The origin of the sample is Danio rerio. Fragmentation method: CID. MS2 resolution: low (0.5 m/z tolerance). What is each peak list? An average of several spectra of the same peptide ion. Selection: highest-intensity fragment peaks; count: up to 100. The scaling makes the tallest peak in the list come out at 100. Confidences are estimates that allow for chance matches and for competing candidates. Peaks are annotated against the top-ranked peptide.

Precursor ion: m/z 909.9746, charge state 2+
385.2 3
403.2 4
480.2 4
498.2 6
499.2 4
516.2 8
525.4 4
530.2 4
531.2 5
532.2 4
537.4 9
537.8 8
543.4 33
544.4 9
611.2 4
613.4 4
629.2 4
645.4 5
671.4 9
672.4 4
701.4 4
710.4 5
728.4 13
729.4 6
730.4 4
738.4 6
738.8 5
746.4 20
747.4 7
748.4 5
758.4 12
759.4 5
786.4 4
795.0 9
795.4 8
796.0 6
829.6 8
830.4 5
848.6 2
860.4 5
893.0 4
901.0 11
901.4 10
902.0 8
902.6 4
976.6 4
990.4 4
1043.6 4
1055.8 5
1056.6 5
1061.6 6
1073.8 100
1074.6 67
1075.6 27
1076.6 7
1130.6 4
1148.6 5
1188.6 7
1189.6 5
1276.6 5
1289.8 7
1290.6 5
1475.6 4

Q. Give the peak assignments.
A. y5+ = 543.4; y6+ +K = 671.4; y7+ +S = 758.4; y8+ +A = 829.6; y9+ +F = 976.6; y10+ +P = 1073.8; y10++ = 537.4; y12+ +TD = 1289.8; y12++ = 645.4; y14++ +GE = 738.4; y15++ +L = 795.0; b5+ = 530.2; b7+ +TD = 746.4; b9+ +PF = 990.4; b10+ +A = 1061.6; b11+ +S = 1148.6; b12+ +K = 1276.6; y5-H2O+ = 525.4; y10-NH3+ = 1056.6; b6-H2O+ = 613.4; b7-H2O+ = 728.4; b10-H2O+ = 1043.6; b11-H2O+ = 1130.6; precursor-H2O++ = 901.0; y5+ isotope = 544.4; y6+ isotope = 672.4; b7-H2O+ isotope = 729.4; b7+ isotope = 747.4; y7+ isotope = 759.4; y8+ isotope = 830.4

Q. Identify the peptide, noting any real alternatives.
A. VMLGETDPFASKPGTIR 99%

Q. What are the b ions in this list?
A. b5, b7, b9, b10, b11 and b12.